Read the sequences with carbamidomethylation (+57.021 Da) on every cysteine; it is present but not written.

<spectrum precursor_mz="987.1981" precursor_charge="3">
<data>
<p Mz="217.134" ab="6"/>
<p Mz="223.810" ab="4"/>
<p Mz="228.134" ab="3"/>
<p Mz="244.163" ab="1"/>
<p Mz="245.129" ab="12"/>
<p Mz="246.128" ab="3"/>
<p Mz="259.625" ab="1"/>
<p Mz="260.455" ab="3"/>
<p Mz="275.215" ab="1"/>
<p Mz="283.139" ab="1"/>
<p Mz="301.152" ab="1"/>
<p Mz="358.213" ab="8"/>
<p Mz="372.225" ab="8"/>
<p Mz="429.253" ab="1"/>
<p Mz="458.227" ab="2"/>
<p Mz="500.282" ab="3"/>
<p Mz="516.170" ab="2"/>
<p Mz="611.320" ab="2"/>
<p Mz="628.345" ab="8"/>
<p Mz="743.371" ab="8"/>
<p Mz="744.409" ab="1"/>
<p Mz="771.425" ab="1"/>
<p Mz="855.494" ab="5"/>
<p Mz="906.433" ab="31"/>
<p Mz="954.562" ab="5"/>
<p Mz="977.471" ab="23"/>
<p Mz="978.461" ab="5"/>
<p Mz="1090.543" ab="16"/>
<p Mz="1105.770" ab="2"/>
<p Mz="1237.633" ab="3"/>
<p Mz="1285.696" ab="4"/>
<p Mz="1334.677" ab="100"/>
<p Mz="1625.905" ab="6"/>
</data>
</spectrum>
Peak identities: {"y2 +PK": 244.16, "y4 +AG": 372.23, "y5 +Q": 500.28, "y6 +Q": 628.35, "y7 +D": 743.37, "y8 +Y": 906.43, "y9 +A": 977.47, "y10 +L": 1090.54, "y11 +F": 1237.63, "y12 +P": 1334.68, "b8": 855.49, "b9 +V": 954.56, "b12 +TTE": 1285.70, "b15 +INL": 1625.91, "y6-NH3": 611.32, "int PF-CO": 217.13, "int IN": 228.13, "int PF": 245.13, "int SNV-H2O": 283.14, "int SNV": 301.15, "int LPF": 358.21, "int PFLA": 429.25, "int TEIN": 458.23}
Candidate peptides:
1) AKIELSNVVTTEINLPFLAYDQQAGPK	confident
Calculated monoisotopic mass: 2958.5702 Da; Precursor mass error: +0.8 ppm; Intensity explained: 92%; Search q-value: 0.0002; Protein: Chaperone protein DnaK (dnaK, A0A060HMF2); Protein positions: 245-271; Neutral mass: 2958.572 Da

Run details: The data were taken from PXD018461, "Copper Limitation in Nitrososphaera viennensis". This sample is of Nitrososphaera viennensis EN76 origin. The sample: strain: EN76; material: cells; treatment: copper limitation (TETA chelator); time: 13 days; extract: TRIzol protein extract. Proteolysis: trypsin. Spectrometer: Q Exactive Plus. Note that fragments of known charge are reported as if singly charged.